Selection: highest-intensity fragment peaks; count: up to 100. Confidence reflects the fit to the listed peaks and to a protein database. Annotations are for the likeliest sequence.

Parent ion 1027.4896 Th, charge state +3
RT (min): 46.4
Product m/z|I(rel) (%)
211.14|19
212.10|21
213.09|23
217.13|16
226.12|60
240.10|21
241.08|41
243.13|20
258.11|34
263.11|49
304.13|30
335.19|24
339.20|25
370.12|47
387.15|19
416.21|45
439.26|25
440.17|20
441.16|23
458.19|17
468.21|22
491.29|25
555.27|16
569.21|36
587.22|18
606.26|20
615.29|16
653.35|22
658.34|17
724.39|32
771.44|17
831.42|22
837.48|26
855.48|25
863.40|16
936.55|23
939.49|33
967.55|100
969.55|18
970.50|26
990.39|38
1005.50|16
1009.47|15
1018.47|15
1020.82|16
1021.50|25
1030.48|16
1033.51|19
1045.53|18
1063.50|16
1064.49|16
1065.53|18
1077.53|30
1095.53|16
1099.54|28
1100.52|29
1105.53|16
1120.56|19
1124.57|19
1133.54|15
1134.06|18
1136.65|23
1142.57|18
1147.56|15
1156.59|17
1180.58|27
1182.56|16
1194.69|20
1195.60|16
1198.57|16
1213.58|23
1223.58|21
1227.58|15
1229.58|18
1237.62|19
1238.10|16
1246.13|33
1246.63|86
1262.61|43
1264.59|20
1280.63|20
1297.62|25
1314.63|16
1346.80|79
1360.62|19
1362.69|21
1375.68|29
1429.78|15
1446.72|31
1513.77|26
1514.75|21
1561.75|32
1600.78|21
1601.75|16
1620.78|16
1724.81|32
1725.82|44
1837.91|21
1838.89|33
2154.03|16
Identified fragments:
mz,ion
241.08,b2-18
335.19,y3
370.12,b3-18
441.16,b4-18
491.29,y5
855.48,y8
970.50,y9
1021.50,precursor-18^3+
1099.54,y10
1198.57,y21^2+
1238.10,y22-18^2+
1262.61,y11
1375.68,y12
1446.72,y13
1561.75,y14
1724.81,y15
1725.82,y15 iso1
1837.91,y16
Call: EEEAEPQLSVMLYDALYEDHNIGVSTK
P(correct): 90%
Elemental formula: C134H206N32O49S | Monoisotopic mass: 3079.4332 Da | Mass error: +4.5 ppm | Share of listed intensity explained: 21% | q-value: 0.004 | Source protein: Aminotransferase class V domain-containing protein (pdam_00012627, A0A3M6UCN8) | Observed mass: 3079.447 Da | Cleavage: one end was not made by the enzyme

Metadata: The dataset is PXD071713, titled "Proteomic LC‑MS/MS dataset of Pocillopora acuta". Species: Pocillopora acuta. The sample: material: whole larvae (pool of 10); time: stage 4 settler. The proteins were cleaved with trypsin. Instrument and fragmentation method: Q Exactive HF, HCD.